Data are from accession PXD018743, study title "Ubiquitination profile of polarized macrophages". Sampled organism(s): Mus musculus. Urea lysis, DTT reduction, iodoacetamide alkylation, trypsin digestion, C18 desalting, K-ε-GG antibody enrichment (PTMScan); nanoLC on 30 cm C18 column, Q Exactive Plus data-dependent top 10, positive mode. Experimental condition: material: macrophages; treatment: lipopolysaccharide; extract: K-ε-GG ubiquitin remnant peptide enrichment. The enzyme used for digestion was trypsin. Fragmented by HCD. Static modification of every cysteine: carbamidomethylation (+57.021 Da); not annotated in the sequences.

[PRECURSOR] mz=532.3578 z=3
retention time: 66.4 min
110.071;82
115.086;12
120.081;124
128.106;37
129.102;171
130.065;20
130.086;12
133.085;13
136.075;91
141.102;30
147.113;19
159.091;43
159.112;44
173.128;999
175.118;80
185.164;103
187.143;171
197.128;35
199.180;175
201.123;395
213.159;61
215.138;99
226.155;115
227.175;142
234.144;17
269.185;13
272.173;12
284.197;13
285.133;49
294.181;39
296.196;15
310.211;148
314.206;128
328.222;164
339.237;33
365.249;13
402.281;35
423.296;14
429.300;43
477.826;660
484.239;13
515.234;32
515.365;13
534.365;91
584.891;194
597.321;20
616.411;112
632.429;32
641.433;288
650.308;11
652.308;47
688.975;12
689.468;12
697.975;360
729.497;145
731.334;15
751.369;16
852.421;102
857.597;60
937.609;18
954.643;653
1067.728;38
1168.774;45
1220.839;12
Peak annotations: 173.128 a2, 175.118 y1, 187.143 int LT-CO, 197.128 int LT-H2O, 199.180 int II-CO, 201.123 b2, 215.138 int LT, 226.155 int PK, 227.175 int II, 296.196 b3-H2O, 310.211 int ILT-H2O, 314.206 b3, 328.222 int ILT, 339.237 int IPK, 365.249 y6^2, 402.281 y3, 429.300 y7^2, 477.826 y8^2, 515.365 y4, 534.365 y9^2, 584.891 y10^2, 616.411 y5, 632.429 y11-H2O^2, 688.975 y12-H2O^2, 689.468 y12-NH3^2, 697.975 y12^2, 729.497 y6, 857.597 y7, 937.609 y8-NH3, 954.643 y8, 1067.728 y9, 1168.774 y10
Peptide matches: {"SIILTIPKITIKVR": "99%"}
Modifications: none; Formula: C75H139N19O18; Matched intensity: 77%; Bond coverage: 11 of 13; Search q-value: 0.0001; Protein: Coagulation factor XIII A chain (F13a1, Q8BH61); Residues: 625-638; Precursor neutral mass: 1594.052 Da